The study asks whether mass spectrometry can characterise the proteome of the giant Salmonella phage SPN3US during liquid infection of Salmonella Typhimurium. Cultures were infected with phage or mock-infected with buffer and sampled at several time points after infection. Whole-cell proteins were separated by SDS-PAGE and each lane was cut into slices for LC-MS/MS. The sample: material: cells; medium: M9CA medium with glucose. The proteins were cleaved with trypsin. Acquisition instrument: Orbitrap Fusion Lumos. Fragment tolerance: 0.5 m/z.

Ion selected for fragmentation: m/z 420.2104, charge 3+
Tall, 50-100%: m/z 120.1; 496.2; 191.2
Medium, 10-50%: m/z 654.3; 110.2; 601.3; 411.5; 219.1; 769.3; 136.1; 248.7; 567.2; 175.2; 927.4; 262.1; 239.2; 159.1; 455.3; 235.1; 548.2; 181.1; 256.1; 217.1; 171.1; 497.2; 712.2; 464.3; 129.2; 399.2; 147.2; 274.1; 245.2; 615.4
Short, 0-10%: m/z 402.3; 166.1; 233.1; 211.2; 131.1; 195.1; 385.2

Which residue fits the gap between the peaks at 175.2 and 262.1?
The residue mass of serine (S) is 87.0, which matches the gap of 86.9.

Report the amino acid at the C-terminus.
Arginine, i.e. R.

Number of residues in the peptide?
Peptide length = 12 residues.

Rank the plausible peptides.
AFLGTDSAPHSR
Posterior probability: 99%

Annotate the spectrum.
120.1 is F immonium; 496.2 is y4; 191.2 is a2; 654.3 is y6; 219.1 is b2; 769.3 is y7; 248.7 is y4++; 567.2 is y5; 175.2 is y1; 927.4 is y9; 262.1 is y2; 455.3 is y9-H2O++; 497.2 is y4 M+1; 464.3 is y9++; 399.2 is y3; 385.2 is y7++

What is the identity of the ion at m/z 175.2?
m/z 175.2 is labelled y1, which refers to the last residue (R), charge 1+.